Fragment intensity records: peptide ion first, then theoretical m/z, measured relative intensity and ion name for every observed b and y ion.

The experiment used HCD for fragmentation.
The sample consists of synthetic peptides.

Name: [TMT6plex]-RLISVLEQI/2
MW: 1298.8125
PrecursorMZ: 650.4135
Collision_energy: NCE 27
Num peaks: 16
132.102 2 y1
260.160 12 y2
350.239 1 b4^2
386.271 2 b1
389.203 4 y3
399.774 4 b5^2
456.316 8 b6^2
502.287 3 y4
520.837 43 b7^2
584.866 100 b8^2
612.439 5 b3
699.471 2 b4
798.540 5 b5
911.624 10 b6
1040.667 18 b7
1168.725 3 b8

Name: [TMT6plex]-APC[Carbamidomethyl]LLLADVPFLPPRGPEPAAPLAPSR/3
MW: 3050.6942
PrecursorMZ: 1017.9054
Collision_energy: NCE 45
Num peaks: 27
175.119 54 y1
262.151 6 y2
301.207 100 b1
359.204 31 y3
398.260 5 b2
430.241 18 y4
543.325 4 y5
553.304 2 y11^2
558.291 51 b3
640.378 36 y6
671.375 73 b4
711.415 17 y7
756.918 18 y15^2
782.452 5 y8
784.459 70 b5
879.505 85 y9
897.543 20 b6
935.520 12 y18^2
968.580 9 b7
985.055 30 y19^2
1008.547 4 y10
1083.607 60 b8
1105.600 20 y11
1134.629 3 y22^2
1162.621 39 y12
1182.675 11 b9
1512.828 6 y15

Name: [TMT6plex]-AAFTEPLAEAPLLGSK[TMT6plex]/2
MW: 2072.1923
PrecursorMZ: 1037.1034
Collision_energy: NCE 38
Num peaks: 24
301.207 75 b1
372.244 100 b2
376.276 41 y1
463.308 28 y2
519.313 72 b3
520.329 82 y3
620.361 55 b4
633.413 35 y4
746.497 5 y5
749.403 89 b5
843.550 76 y6
846.456 11 b6
914.587 26 y7
959.540 15 b7
1030.577 12 b8
1043.630 9 y8
1114.667 10 y9
1159.620 15 b9
1227.751 2 y10
1230.657 10 b10
1324.804 14 y11
1440.794 1 b12
1453.846 1 y12
1554.894 1 y13

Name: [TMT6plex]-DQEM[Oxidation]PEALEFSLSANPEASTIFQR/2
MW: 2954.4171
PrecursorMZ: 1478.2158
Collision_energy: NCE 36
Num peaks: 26
175.119 16 y1
303.178 4 y2
345.197 43 b1
450.246 13 y3
473.256 27 b2
563.330 6 y4
602.298 100 b3
664.378 9 y5
749.334 27 b4
751.410 15 y6
822.447 37 y7
951.489 5 y8
975.429 11 b6
1046.466 10 b7
1048.542 68 y9
1159.550 10 b8
1162.585 21 y10
1233.622 23 y11
1288.593 8 b9
1320.654 32 y12
1433.738 16 y13
1520.770 21 y14
1667.839 24 y15
1796.881 13 y16
1909.965 9 y17
1981.003 8 y18

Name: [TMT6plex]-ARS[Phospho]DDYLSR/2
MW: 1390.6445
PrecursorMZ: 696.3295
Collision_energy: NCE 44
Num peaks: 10
175.119 86 y1
262.151 18 y2
301.207 21 b1
370.171 4 b4^2
375.235 8 y3
427.684 12 b5^2
457.308 16 b2
538.298 100 y4
653.325 39 y5
768.352 7 y6

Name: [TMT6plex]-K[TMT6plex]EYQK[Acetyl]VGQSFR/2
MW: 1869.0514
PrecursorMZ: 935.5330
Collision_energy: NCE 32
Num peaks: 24
175.119 100 y1
322.187 18 y2
409.219 23 y3
587.428 81 b1
589.353 86 b5^2
594.299 74 y5
638.887 71 b6^2
667.398 41 b7^2
693.368 44 y6
716.471 57 b2
731.427 65 b8^2
774.943 51 b9^2
848.477 28 b10^2
863.473 31 y7
879.534 28 b3
991.532 29 y8
1007.593 32 b4
1154.595 76 y9
1177.698 47 b5
1276.767 30 b6
1283.638 52 y10
1333.788 17 b7
1461.847 18 b8
1695.947 29 b10

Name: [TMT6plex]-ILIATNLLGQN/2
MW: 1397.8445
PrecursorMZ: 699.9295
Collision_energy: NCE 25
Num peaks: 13
261.119 21 y2
318.141 37 y3
343.254 4 b1
431.225 20 y4
456.338 9 b2
544.309 6 y5
569.422 24 b3
640.460 29 b4
741.507 17 b5
855.550 91 b6
968.634 100 b7
1081.718 74 b8
1138.740 23 b9

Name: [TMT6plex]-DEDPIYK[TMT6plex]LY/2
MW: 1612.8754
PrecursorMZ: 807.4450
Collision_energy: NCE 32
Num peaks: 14
345.197 11 b1
474.240 10 b2
589.267 100 b3
652.423 9 y3
660.366 31 b7^2
686.319 4 b4
716.908 25 b8^2
799.404 13 b5
815.486 14 y4
928.570 2 y5
962.467 8 b6
1025.623 71 y6
1140.650 6 y7
1269.693 5 y8

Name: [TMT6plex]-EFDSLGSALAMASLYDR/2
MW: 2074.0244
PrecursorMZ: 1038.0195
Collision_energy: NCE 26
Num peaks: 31
175.119 59 y1
290.146 3 y2
359.213 35 b1
453.209 6 y3
506.281 14 b2
566.293 5 y4
621.308 100 b3
653.325 9 y5
708.340 21 b4
724.362 10 y6
821.424 23 b5
855.403 11 y7
878.446 12 b6
926.440 15 y8
965.478 13 b7
1036.515 17 b8
1110.561 9 y10
1149.599 18 b9
1197.593 10 y11
1220.636 19 b10
1254.615 32 y12
1351.677 10 b11
1367.699 10 y13
1422.714 8 b12
1454.731 66 y14
1509.746 5 b13
1569.758 10 y15
1622.830 2 b14
1716.826 16 y16
1785.893 1 b15
1900.920 16 b16

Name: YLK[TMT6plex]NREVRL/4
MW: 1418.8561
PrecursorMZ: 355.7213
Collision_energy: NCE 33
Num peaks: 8
132.102 1 y1
288.203 1 y2
336.711 1 y5^2
381.910 100 y7^3
387.271 9 y3
393.733 10 y6^2
419.605 46 y8^3
516.314 5 y4

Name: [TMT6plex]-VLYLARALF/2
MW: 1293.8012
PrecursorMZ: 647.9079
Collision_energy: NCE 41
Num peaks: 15
166.086 11 y1
279.170 6 y2
329.239 45 b1
442.323 52 b2
473.308 41 b6^2
506.309 10 y4
508.826 10 b7^2
565.368 6 b8^2
605.386 100 b3
690.430 14 y6
718.470 69 b4
789.507 37 b5
853.493 29 y7
945.608 6 b6
966.577 59 y8

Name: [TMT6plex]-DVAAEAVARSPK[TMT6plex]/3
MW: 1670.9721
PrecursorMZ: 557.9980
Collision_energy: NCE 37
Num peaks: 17
237.168 12 y2^2
345.197 50 b1
376.276 38 y1
444.266 25 b2
473.328 88 y2
479.306 100 y7^2
515.303 38 b3
556.817 50 b9^2
560.361 62 y3
579.346 12 y9^2
586.340 62 b4
600.333 12 b10^2
614.864 38 y10^2
664.398 75 y11^2
715.382 88 b5
786.419 88 b6
885.488 25 b7